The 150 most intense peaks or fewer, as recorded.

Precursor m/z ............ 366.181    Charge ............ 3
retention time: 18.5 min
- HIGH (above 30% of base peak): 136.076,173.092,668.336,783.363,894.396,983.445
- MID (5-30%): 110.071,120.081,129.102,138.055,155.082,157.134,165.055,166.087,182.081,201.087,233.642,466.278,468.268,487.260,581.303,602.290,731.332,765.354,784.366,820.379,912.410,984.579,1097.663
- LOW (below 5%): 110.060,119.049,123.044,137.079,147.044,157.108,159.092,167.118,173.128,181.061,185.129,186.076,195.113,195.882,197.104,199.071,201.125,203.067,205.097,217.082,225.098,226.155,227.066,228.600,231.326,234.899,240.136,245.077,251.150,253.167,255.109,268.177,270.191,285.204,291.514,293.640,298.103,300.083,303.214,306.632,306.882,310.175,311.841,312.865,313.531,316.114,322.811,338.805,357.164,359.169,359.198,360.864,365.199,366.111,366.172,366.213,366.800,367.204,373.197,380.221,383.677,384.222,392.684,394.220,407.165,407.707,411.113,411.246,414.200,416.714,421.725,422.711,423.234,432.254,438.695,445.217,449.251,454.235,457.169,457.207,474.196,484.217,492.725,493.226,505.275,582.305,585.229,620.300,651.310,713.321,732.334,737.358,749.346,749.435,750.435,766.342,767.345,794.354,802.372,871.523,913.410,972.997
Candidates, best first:
- IAEDSDRKY (99%)
Mods: none | Formula: C46H73N13O18 | Share of listed intensity explained: 60% | Bond coverage: 8 of 8 | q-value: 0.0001 | From protein: Tropomyosin beta chain (TPM2, P07951) | Residues: 154-162 | Order not shown by the fragments: none
Ions assigned: 136.076 immonium Y | 137.079 immonium Y 13C | 157.134 a2 | 167.118 b2-H2O | 173.092 int AE-CO | 182.081 y1 | 185.129 b2 | 201.087 int AE | 203.067 int DS | 217.082 int ED-CO | 227.066 int ED-H2O | 233.642 y3 2+ | 245.077 int ED | 285.204 int RK | 298.103 int AED-H2O | 310.175 y2 | 316.114 int AED | 359.169 int SDR | 383.677 y6-NH3 2+ | 449.251 y3-NH3 | 466.278 y3 | 474.196 int DSDR | 487.260 int SDRK | 581.303 y4 | 582.305 y4 13C | 651.310 y5-NH3 | 668.336 y5 | 765.354 y6-H2O | 766.342 y6-NH3 | 767.345 y6-NH3 13C | 783.363 y6 | 784.366 y6 13C | 894.396 y7-H2O | 912.410 y7 | 913.410 y7 13C | 983.445 y8

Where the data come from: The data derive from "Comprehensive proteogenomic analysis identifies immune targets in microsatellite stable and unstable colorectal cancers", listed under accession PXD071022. In terms of species, the sample is from Homo sapiens. Sample details: material: primary tumor tissue (colon); clinical group: colorectal adenocarcinoma; extract: HLA class I peptides (W6/32 immunoprecipitation). These peptides were analyzed without prior protease digestion. Data were collected on Orbitrap Ascend.